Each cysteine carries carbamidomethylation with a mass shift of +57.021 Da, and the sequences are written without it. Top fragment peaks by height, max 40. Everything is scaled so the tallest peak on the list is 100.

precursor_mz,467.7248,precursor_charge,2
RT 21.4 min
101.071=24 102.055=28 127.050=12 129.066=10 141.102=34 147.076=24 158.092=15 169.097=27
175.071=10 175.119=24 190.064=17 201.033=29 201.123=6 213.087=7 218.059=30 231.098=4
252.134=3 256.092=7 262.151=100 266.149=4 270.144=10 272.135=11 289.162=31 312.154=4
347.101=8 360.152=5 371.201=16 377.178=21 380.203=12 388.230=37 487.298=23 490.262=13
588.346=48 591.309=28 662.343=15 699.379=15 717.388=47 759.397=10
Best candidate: GCETVVGGR
Confidence in the match: 99%
Also possible: none
Modified residues: only the fixed ones | Molecular formula: C36H63N13O14S | Precursor mass error: +1.3 ppm | Share of listed intensity explained: 48% | Bond coverage: 6 of 8 | Measured neutral mass: 933.435 Da | Order taken from the database: G1-C2
Peaks accounted for: 588.35 y6, 717.39 y7, 388.23 y4, 289.16 y3, 218.06 b2, 102.06 imm. E, 175.12 y1, 487.30 y5, 190.06 a2, 371.20 y4-NH3, 699.38 y7-H2O, 158.09 y1-NH3, 272.14 y3-NH3, 347.10 b3, 213.09 internal ET-H2O, 201.12 internal TV, 231.10 internal ET

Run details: Organism of origin: Synechococcus elongatus PCC 7942 = FACHB-805. The study examines how thylakoid membranes and photosynthetic complexes are formed in the cyanobacterium Synechococcus elongatus PCC 7942. Thylakoid biogenesis was modulated by light: cultures were grown 14 days under growth light or high light, then the high-light culture was moved to low light for 5 days. Thylakoid membrane proteomes were compared across these stages by label-free quantification. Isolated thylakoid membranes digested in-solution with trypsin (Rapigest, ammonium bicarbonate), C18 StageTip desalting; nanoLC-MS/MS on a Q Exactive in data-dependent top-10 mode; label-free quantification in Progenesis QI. Recorded for this sample: strain: PCC 7942; material: isolated thylakoid membranes; genotype: wild type; medium: BG11; treatment: growth light (40 µmol photons m-2 s-1); time: 14 days. Protease: trypsin. Source instrument: Q Exactive.